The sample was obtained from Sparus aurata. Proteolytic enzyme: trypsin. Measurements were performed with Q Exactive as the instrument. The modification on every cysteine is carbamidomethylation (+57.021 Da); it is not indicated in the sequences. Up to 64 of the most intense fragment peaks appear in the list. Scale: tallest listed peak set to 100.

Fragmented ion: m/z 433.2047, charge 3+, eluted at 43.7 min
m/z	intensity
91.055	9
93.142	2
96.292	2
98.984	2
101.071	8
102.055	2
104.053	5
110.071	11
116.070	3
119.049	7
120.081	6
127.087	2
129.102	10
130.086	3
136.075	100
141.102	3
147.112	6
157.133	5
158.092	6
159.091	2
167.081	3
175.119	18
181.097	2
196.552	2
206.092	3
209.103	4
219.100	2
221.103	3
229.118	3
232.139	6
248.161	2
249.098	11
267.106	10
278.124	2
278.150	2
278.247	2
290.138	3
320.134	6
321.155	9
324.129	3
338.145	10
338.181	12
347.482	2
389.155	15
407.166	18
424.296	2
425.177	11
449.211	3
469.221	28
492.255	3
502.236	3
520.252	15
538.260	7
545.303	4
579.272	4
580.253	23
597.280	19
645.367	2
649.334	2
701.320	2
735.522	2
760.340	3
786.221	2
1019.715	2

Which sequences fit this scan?
EHASIYQMYR - 0.99

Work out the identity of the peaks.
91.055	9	none
93.142	2	none
96.292	2	none
98.984	2	none
101.071	8	Imm-Q
102.055	2	a1
104.053	5	Imm-M
110.071	11	Imm-H
116.070	3	none
119.049	7	none
120.081	6	none
127.087	2	none
129.102	10	none
130.086	3	none
136.075	100	Imm-Y
141.102	3	none
147.112	6	none
157.133	5	none
158.092	6	y1-17
159.091	2	none
167.081	3	none
175.119	18	y1
181.097	2	none
196.552	2	none
206.092	3	none
209.103	4	internal-HA
219.100	2	none
221.103	3	none
229.118	3	none
232.139	6	none
248.161	2	none
249.098	11	b2-18
267.106	10	b2
278.124	2	none
278.150	2	none
278.247	2	none
290.138	3	none
320.134	6	b3-18
321.155	9	y2-17
324.129	3	none
338.145	10	b3
338.181	12	y2
347.482	2	none
389.155	15	none
407.166	18	b4-18
424.296	2	none
425.177	11	b4
449.211	3	none
469.221	28	y3
492.255	3	none
502.236	3	none
520.252	15	b5-18
538.260	7	b5
545.303	4	none
579.272	4	y4-18
580.253	23	y4-17
597.280	19	y4
645.367	2	none
649.334	2	none
701.320	2	b6
735.522	2	none
760.340	3	y5
786.221	2	none
1019.715	2	none

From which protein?
Zgc:162396 (zgc:162396, A0A671VYS5), residues 10 to 19.